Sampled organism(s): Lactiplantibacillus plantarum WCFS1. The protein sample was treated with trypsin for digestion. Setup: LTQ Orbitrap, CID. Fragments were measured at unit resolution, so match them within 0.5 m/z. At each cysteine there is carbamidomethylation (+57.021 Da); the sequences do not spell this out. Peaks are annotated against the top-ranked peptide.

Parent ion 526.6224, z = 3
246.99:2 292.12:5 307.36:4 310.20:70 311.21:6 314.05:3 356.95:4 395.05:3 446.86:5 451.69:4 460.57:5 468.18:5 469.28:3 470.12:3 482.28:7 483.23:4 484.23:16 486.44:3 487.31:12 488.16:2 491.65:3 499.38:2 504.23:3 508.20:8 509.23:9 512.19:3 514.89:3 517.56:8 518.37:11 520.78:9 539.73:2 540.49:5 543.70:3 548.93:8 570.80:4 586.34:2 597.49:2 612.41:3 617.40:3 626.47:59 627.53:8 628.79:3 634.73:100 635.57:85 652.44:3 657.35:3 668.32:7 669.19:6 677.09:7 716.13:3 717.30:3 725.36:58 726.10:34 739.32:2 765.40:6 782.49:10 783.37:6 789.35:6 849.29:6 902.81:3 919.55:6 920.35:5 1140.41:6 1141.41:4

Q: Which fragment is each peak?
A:
310.20  y(2)
668.32  y(6)
725.36  y(14)(2+)
499.38  b(5)
612.41  b(6)
782.49  b(8)
548.93  b(11)(2+)
634.73  b(13)(2+)
484.23  y(9)(2+) or y(14)(3+)
520.78  p-18(3+)
783.37  b(8)+i

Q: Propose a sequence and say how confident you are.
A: KPVSSLGIKADGDYK (prob. 99%)